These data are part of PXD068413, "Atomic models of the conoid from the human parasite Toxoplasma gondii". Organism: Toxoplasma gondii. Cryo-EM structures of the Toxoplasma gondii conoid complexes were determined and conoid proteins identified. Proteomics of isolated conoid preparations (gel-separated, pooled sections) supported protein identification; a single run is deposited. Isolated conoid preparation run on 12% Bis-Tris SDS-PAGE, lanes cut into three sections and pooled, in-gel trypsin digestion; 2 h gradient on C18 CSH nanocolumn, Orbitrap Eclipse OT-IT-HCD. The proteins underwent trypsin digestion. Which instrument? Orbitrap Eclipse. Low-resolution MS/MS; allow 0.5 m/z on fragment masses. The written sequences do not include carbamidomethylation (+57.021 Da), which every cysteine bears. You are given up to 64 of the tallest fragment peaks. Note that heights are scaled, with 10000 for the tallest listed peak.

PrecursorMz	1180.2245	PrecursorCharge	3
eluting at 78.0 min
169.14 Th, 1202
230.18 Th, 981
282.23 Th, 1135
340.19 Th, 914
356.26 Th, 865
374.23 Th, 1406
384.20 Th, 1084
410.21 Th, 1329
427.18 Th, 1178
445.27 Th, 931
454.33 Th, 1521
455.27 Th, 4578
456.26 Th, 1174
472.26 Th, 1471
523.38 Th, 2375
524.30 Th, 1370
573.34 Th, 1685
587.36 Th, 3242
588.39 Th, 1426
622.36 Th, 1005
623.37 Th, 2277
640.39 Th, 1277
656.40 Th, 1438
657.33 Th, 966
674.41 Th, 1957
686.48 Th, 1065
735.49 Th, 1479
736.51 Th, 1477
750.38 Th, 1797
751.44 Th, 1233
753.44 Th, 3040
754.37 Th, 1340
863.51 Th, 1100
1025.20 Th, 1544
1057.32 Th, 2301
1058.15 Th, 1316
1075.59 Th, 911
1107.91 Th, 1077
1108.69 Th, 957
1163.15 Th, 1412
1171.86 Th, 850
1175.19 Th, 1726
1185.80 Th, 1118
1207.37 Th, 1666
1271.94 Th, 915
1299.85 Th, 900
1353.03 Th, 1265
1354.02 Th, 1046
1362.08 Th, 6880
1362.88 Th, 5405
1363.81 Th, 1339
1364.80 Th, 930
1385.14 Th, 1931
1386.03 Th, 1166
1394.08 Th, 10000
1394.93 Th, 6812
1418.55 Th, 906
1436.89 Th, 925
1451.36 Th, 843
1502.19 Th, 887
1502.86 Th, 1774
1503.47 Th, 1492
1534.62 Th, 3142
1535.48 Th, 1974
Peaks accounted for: y(5) = 587.36, y(6) = 750.38, y(7) = 863.51, y(19) 2+ = 1057.32, y(20) 2+ = 1107.91, y(21) 2+ = 1171.86, y(22) 2+ = 1207.37, y(23) 2+ = 1271.94, y(25) 2+ = 1394.08, y(28) 2+ = 1534.62, b(3) = 230.18, b(6) = 472.26, b(8) = 640.39, b(9) = 753.44, b(5)-H2O = 340.19, b(6)-H2O = 454.33, b(6)-NH3 = 455.27, b(8)-H2O = 622.36, b(8)-NH3 = 623.37, b(9)-H2O = 735.49, b(6)-NH3 M+1 = 456.26, y(5) M+1 = 588.39, b(9) M+1 = 754.37
What it could be:
1) TGAAGNPALPFEAQTPEEDAAHDNASILYPM[Oxidation]PAR | 0.90
PTMs: oxidation on M31
Formula: C153H232N42O53S
Calculated mass: 3537.6471 Da
Precursor mass error: +1.3 ppm
Share of listed intensity explained: 42%
From protein: Uncharacterized protein (TGME49_297160, S8F8A4)
Species: Toxoplasma gondii
Precursor neutral mass: 3537.652 Da
Order not fixed by the main ion series: T1-A3, A4-N6, P7-A8, P10-F11, P16-I27, P30-R34